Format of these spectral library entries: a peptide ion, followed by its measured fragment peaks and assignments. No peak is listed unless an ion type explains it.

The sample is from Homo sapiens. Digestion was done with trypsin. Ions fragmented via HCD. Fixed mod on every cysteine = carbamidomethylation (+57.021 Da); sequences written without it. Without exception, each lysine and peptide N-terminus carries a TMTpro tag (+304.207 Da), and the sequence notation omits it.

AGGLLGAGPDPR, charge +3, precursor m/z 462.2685
112.087	1	Imm-R-17
143.118	1	int GL-28
155.081	1	int GP
158.092	2	y1-17
171.113	3	int GL
175.119	15	y1
213.087	3	int PD
242.629	6	y4^2+
254.161	3	y2-18
255.145	7	y2-17
270.109	4	int GPD
271.140	2	y5^2+
272.172	100	y2
305.216	3	tag ion
348.258	1	a1
376.253	5	b1
387.198	1	y3
433.274	5	b2
484.251	2	y4
490.296	39	b3
524.245	1	y5-17
541.272	6	y5
575.384	20	a4
603.380	55	b4
612.309	3	y6
669.330	15	y7
716.465	3	b5
773.483	5	b6
782.413	2	y8
ID confidence: high, 99%

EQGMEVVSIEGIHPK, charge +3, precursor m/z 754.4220
110.071	64	Imm-H
305.215	7	tag ion
343.219	9	y3^2+
434.258	6	b1
451.321	15	y1
548.373	100	y2
619.337	8	b3
685.432	11	y3
750.377	12	b4
855.532	5	y5
879.418	34	b5
978.484	30	b6
1077.559	16	b7
1146.574	7	b8-18
1164.596	11	b8
1184.685	8	y8
1463.740	5	b11
1464.749	6	b11 13C
ID confidence: high, 99%

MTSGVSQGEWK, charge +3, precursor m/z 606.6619
158.092	4	int QG-28
159.091	47	Imm-W
186.087	5	int QG
187.071	4	int GE
198.087	3	int SQ-18
216.098	20	int SQ
273.119	12	int SQG
305.215	18	tag ion
310.690	20	y2-17^2+
408.260	5	a1
436.255	19	b1
451.320	93	y1
537.304	15	b2
624.334	18	b3
637.399	62	y2
653.362	5	a4
663.346	11	b4-18
681.356	100	b4
748.428	5	y3-18
752.429	21	a5
766.446	8	y3
780.424	42	b5
823.462	25	y4
839.462	4	a6
849.444	13	b6-18
867.455	16	b6
1052.534	5	b8
ID confidence: high, 99%

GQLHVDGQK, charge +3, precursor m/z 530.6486
110.071	100	Imm-H
209.140	3	int HV-28
223.155	2	int LH-28
237.134	3	int HV
251.150	2	int LH
305.216	4	tag ion
352.161	2	int HVD
362.237	5	b1
370.723	18	b4^2+
420.259	2	b5^2+
451.321	12	y1
462.301	5	a2
477.771	6	b6^2+
490.296	41	b2
494.282	2	y6^2+
506.280	1	b7^2+
562.354	1	y2-17
575.385	16	a3
579.379	3	y2
603.379	61	b3
636.401	16	y3
712.444	3	a4
733.417	1	y4-18
734.404	2	y4-17
740.438	6	b4
751.428	24	y4
850.496	11	y5
954.534	2	b6
987.554	2	y6
ID confidence: high, 99%

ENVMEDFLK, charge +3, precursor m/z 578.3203
120.081	92	Imm-F
217.082	2	int ED-28
227.066	7	int ED-18
233.095	4	int ME-28
235.108	10	int DF-28
245.077	7	int ED
261.090	8	int ME
263.103	2	int DF
282.706	2	y2^2+
305.216	7	tag ion
358.106	1	int MED-18
376.117	10	int MED
406.264	2	a1
434.258	13	b1
451.321	91	y1
520.306	4	a2
548.301	72	b2
564.405	52	y2
619.375	30	a3
629.358	1	b3-18
630.344	1	b3-17
647.369	100	b3
711.473	10	y3
750.415	3	a4
761.386	1	b4-17
778.409	24	b4
826.500	8	y4
879.461	1	a5
907.452	6	b5
937.532	2	y5-18
955.543	4	y5
1004.471	1	b6-18
1005.458	1	b6-17
1022.479	42	b6
1141.554	2	a7
1169.547	2	b7
ID confidence: high, 99%

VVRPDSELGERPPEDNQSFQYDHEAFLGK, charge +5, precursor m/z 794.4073
110.071	100	Imm-H
120.080	19	Imm-F
136.075	13	Imm-Y
267.108	7	int HE
330.230	5	b3^2+
436.270	24	b5^2+
451.321	10	y1
508.342	64	y2
544.307	5	b7^2+
553.319	5	y7^2+
621.426	39	y3
661.014	21	b15^3+
699.028	4	b16^3+
741.715	6	b17^3+
763.417	7	b11-17^2+
768.494	31	y4
770.725	13	b18^3+
819.748	11	b19^3+
839.531	31	y5
862.434	19	b20^3+
916.790	5	b21^3+
917.119	9	b21^3+ 13C
955.130	46	b22^3+
968.574	10	y6
991.015	6	b15^2+
ID confidence: high, 99%